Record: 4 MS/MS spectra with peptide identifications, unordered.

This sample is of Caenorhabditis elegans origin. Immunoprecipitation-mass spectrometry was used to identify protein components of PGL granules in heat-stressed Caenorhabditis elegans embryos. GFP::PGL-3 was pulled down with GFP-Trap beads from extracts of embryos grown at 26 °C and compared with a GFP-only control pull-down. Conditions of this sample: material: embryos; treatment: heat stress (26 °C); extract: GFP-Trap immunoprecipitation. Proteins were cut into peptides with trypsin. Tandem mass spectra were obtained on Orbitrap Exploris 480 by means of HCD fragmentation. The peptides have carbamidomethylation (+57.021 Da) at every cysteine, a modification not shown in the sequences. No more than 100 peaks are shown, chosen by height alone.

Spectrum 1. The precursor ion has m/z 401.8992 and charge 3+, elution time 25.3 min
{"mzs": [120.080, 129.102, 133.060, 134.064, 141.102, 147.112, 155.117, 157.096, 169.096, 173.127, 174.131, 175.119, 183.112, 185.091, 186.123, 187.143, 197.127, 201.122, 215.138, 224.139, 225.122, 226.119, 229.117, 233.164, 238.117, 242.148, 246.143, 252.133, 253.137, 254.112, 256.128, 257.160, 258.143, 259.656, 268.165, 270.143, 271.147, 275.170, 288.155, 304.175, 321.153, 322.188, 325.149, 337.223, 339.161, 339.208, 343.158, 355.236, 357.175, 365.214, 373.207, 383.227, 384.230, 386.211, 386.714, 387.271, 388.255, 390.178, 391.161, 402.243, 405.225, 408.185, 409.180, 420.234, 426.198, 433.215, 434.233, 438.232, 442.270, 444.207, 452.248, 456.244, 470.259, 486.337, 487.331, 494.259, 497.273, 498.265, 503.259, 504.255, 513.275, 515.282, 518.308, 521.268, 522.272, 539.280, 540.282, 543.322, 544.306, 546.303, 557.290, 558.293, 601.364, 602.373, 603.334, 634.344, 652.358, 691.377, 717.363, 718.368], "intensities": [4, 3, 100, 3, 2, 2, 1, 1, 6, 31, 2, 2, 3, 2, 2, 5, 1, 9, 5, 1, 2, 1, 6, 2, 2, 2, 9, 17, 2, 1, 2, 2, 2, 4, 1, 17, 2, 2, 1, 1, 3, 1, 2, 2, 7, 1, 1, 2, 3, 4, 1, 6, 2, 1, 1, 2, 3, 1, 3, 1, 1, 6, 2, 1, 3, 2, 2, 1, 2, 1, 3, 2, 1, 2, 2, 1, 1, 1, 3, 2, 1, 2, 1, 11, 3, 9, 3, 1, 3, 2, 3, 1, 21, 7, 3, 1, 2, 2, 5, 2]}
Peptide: FREIGNVIQK, 90%
Error: -1.1 ppm | Organism: Caenorhabditis elegans | Order not fixed by the main ion series: F1-R2
Peak identities:
mz,ion
147.112,y1
275.170,y2
388.255,y3
487.331,y4
601.364,y5
304.175,b2
433.215,b3
546.303,b4
603.334,b5
717.363,b6
129.102,y1-H2O
257.160,y2-H2O
258.143,y2-NH3
405.225,a3
518.308,a4
120.080,immonium F
602.373,y5 isotope
718.368,b6 isotope

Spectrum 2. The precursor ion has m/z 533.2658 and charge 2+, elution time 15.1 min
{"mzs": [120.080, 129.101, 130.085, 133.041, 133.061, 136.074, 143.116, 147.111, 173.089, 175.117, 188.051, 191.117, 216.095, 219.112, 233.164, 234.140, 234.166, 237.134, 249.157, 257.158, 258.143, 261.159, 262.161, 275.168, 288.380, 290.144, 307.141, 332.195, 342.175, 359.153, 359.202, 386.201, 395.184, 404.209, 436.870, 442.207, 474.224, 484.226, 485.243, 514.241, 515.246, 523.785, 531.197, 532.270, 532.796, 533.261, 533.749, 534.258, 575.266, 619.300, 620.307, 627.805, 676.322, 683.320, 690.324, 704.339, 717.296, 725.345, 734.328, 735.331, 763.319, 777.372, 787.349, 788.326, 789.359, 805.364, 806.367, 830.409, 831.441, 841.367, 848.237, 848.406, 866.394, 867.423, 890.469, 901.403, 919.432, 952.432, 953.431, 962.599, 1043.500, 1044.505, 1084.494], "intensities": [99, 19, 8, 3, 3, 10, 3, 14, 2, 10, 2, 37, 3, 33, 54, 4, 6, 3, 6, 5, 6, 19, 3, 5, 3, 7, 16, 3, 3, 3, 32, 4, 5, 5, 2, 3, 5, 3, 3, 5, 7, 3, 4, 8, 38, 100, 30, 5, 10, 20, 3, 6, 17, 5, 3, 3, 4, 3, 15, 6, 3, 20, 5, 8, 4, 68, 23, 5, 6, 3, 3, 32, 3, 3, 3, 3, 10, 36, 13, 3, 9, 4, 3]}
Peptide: IFADSQEQK, 99%
Error: +3.0 ppm | Organism: Caenorhabditis elegans | Order not fixed by the main ion series: S5-Q6
Peak identities:
mz,ion
147.111,y1
275.168,y2
404.209,y3
619.300,y5
734.328,y6
805.364,y7
952.432,y8
261.159,b2
332.195,b3
129.101,y1-H2O
130.085,y1-NH3
257.158,y2-H2O
258.143,y2-NH3
386.201,y3-H2O
515.246,y4-NH3
717.296,y6-NH3
359.153,y6-NH3++
787.349,y7-H2O
788.326,y7-NH3
901.403,b8-H2O
233.164,a2
533.261,precursor++
191.117,int FA-CO
216.095,int SQ
219.112,int FA
120.080,immonium F
234.166,a2 isotope
262.161,b2 isotope
620.307,y5 isotope
735.331,y6 isotope
806.367,y7 isotope
953.431,y8 isotope

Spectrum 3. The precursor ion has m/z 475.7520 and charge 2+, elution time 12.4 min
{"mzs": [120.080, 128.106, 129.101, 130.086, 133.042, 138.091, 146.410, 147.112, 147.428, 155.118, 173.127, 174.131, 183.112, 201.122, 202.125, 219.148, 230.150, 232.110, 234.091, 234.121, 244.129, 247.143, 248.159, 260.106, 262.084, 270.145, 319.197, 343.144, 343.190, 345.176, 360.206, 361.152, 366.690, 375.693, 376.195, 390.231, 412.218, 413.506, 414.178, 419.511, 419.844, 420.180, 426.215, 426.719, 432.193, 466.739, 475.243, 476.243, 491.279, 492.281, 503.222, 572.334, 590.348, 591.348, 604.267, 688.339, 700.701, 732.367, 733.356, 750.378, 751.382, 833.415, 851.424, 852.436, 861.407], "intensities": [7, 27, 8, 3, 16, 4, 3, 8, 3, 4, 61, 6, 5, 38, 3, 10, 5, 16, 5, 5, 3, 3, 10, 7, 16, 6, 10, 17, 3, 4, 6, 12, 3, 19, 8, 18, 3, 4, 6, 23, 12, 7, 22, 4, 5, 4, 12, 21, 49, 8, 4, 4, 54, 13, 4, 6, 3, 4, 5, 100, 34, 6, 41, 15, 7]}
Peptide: VTCVTAATK, 99%
Error: -0.9 ppm | Organism: Caenorhabditis elegans | Order not fixed by the main ion series: none
Peak identities:
mz,ion
147.112,y1
248.159,y2
319.197,y3
390.231,y4
491.279,y5
590.348,y6
750.378,y7
375.693,y7++
851.424,y8
426.215,y8++
201.122,b2
361.152,b3
129.101,y1-H2O
130.086,y1-NH3
230.150,y2-H2O
572.334,y6-H2O
732.367,y7-H2O
733.356,y7-NH3
366.690,y7-H2O++
833.415,y8-H2O
183.112,b2-H2O
343.144,b3-H2O
173.127,a2
232.110,int CV-CO
234.091,int TC-CO
244.129,int TAA
260.106,int CV
262.084,int TC
345.176,int TAAT
133.042,immonium C(cam)
174.131,a2 isotope
202.125,b2 isotope
376.195,y7++ isotope
426.719,y8++ isotope
492.281,y5 isotope
591.348,y6 isotope
751.382,y7 isotope

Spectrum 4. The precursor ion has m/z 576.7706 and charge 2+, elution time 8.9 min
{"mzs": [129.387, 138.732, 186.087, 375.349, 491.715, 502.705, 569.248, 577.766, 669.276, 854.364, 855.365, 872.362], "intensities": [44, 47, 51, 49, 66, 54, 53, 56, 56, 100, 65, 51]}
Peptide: LGQGQM[Oxidation]SGSGSK, 90%
Error: +2.2 ppm | Organism: Caenorhabditis elegans | Order not fixed by the main ion series: L1-G2, G4-Q5, M6-K12
Peak identities:
mz,ion
669.276,y7
854.364,y9
491.715,y10++
855.365,y9 isotope